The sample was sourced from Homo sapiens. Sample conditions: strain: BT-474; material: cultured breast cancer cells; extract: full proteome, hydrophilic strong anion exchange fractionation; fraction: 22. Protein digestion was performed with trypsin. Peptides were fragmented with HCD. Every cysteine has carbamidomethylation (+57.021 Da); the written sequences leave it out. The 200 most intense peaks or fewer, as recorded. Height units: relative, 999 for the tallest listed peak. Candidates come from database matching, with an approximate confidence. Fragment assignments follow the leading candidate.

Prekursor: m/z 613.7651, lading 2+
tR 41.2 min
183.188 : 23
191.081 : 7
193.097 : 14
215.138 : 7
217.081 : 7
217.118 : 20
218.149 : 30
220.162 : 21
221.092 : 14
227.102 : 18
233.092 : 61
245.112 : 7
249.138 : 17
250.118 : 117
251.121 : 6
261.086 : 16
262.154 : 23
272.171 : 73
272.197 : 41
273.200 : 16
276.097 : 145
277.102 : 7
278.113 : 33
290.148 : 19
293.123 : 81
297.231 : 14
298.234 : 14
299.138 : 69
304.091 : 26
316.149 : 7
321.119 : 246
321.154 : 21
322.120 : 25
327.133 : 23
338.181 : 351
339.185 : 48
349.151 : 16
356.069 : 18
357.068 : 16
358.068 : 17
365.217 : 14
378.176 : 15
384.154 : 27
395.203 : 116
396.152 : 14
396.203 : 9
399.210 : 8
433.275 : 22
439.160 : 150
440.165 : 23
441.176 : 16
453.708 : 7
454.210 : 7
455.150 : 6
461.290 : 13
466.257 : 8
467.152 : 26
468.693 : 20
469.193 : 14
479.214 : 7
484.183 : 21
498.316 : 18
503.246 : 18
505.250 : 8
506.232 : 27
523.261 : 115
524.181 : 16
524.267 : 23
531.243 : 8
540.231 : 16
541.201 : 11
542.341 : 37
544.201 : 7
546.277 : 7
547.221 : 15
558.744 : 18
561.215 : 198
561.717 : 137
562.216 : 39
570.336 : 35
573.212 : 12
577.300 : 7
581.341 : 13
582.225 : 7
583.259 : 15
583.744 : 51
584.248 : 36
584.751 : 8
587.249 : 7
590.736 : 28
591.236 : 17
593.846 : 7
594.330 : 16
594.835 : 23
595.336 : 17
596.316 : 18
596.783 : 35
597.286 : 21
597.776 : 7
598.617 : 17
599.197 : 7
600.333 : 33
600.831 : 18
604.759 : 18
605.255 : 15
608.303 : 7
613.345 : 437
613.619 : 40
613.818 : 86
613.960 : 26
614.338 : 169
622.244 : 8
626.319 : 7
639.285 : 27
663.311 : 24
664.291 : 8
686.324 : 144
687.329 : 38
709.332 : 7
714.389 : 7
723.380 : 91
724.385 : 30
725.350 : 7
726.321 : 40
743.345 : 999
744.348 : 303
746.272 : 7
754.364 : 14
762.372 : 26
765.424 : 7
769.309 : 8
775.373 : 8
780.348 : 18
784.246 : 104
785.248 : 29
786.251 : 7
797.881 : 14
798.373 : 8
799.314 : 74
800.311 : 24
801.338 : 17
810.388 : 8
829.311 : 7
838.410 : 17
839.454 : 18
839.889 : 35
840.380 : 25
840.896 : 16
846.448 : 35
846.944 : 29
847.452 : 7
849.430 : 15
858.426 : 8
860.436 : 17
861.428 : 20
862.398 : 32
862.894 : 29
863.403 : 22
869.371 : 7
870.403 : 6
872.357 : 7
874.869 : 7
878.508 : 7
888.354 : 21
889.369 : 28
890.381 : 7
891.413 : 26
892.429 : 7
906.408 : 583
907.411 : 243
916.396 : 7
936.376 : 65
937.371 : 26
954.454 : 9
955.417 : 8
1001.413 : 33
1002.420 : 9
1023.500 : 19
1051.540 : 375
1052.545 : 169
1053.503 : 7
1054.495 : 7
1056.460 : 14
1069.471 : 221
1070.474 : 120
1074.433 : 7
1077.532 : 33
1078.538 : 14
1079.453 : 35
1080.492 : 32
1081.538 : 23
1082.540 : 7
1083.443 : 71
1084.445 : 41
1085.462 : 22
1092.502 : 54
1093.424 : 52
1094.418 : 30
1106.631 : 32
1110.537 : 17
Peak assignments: 338.181: y2 +YR; 395.203: y3 +G; 523.261: y4 +Q; 686.324: y5 +Y; 743.345: y6 +G; 906.408: y7 +Y; 453.708: y7++; 1069.471: y8 +Y; 321.119: b2 +[Carbamyl]-NY; 484.183: b3 +Y; 541.201: b4 +G; 321.154: y2-NH3; 378.176: y3-NH3; 505.250: y4-H2O; 506.232: y4-NH3; 726.321: y6-NH3; 304.091: b2-NH3; 467.152: b3-NH3; 524.181: b4-NH3; 293.123: a2; 604.759: precursor-H2O++; 193.097: int. YG-CO; 221.092: int. YG; 299.138: int. YY-CO; 327.133: int. YY; 349.151: int. GYQ; 384.154: int. YYG; 547.221: int. YYGY; 322.120: b2 M+1; 339.185: y2 M+1; 396.203: y3 M+1; 454.210: y7++ M+1; 524.267: y4 M+1; 605.255: precursor-H2O++ M+1; 687.329: y5 M+1; 744.348: y6 M+1; 907.411: y7 M+1; 1070.474: y8 M+1
Interpretation: [Carbamyl]-NYYGYQGYR
Probability correct: 0.99
Calculated monoisotopic mass: 1225.5152 Da | Explained intensity: 45%